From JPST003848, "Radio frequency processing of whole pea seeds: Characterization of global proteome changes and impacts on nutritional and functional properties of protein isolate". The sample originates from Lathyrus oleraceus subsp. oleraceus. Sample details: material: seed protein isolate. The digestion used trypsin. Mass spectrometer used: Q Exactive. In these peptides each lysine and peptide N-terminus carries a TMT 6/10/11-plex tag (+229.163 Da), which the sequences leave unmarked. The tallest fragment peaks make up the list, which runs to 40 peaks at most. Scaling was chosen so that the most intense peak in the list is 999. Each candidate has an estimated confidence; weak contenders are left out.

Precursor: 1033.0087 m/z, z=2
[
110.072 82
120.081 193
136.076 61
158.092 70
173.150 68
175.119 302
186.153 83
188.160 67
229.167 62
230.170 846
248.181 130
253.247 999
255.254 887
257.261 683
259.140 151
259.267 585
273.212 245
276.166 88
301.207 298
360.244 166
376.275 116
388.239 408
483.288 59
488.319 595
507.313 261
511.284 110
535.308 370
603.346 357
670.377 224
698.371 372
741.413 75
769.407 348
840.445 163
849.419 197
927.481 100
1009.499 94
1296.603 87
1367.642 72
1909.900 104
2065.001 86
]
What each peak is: y1 (175.12); y2 (276.17); y4 (488.32); y5 (603.35); y9 (1009.50); y12 (1296.60); y13 (1367.64); b1 (301.21); b2 (388.24); b3 (535.31); b4 (698.37); b5 (769.41); b6 (840.45); b7 (927.48); y1-NH3 (158.09); y2-NH3 (259.14); a1 (273.21); a2 (360.24); a3 (507.31); a4 (670.38); a5 (741.41); p (2065.00); immonium F (120.08); immonium Y (136.08); intact tag (230.17)
Match: ASFYAASESGFDDLVTR (prob. 99%)
Mods: only the fixed ones
Elemental formula: C89[13C]4H138N21[15N]O31
Bonds covered: 12 of 16
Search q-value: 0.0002
From protein: Gfo/Idh/MocA-like oxidoreductase N-terminal domain-containing protein (KIW84_012615, A0A9D5GWY1)
Precursor neutral mass: 2064.003 Da
Stretches of unproven order: S9-D12, L14-V15